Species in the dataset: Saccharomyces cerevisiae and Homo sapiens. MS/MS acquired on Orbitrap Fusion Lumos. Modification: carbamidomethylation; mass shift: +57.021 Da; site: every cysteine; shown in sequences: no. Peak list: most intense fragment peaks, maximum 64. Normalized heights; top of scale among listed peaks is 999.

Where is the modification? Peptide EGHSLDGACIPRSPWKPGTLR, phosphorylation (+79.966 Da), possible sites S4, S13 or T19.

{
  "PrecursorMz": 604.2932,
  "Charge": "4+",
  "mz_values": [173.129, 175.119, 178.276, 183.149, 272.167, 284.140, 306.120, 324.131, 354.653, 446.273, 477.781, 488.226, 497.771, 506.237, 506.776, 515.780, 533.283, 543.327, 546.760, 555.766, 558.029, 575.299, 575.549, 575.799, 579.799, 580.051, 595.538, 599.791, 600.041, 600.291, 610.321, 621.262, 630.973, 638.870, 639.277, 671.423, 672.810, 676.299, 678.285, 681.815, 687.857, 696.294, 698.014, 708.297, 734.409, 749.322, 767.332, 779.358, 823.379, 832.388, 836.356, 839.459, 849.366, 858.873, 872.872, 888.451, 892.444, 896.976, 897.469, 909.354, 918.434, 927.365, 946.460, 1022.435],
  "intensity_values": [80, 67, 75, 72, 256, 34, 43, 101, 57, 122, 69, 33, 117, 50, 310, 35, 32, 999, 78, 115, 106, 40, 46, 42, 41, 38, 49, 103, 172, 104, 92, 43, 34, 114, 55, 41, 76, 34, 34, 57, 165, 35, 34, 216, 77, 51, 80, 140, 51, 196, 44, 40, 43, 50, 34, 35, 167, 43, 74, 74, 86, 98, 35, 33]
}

The evidence from y5²⁺ at 272.167, y4 at 446.273 and y5 at 543.327 fits S13 and not T19. y11²⁺ at 687.857, b8 at 767.332 and b9 at 927.365 can be explained by S13 but not by S4. The site turns out to be S13: EGHSLDGACIPRS[Phospho]PWKPGTLR.

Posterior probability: 0.99
Peak assignments:
y1	175.119
y5²⁺	272.167
internal PW	284.140
b3-H2O	306.120
b3	324.131
y4	446.273
y8²⁺	477.781
b5-H2O	506.237
y5	543.327
precursor-H3PO4⁴⁺	579.799
precursor-H3PO4⁴⁺ isotope	580.051
precursor-H2O⁴⁺	599.791
precursor-NH3⁴⁺	600.041
precursor-NH3⁴⁺ isotope	600.291
b6-H2O	621.262
y16³⁺	630.973
y11-H3PO4²⁺	638.870
b6	639.277
y6	671.423
b7-H2O	678.285
b13-H3PO4²⁺	681.815
y11²⁺	687.857
b7	696.294
b8-H2O	749.322
b8	767.332
b15-H3PO4²⁺	823.379
internal PRS[Phospho]PWK	832.388
y15²⁺	888.451
y16-H3PO4²⁺	896.976
y16-H3PO4²⁺ isotope	897.469
b9-H2O	909.354
b9	927.365
b10-H2O	1022.435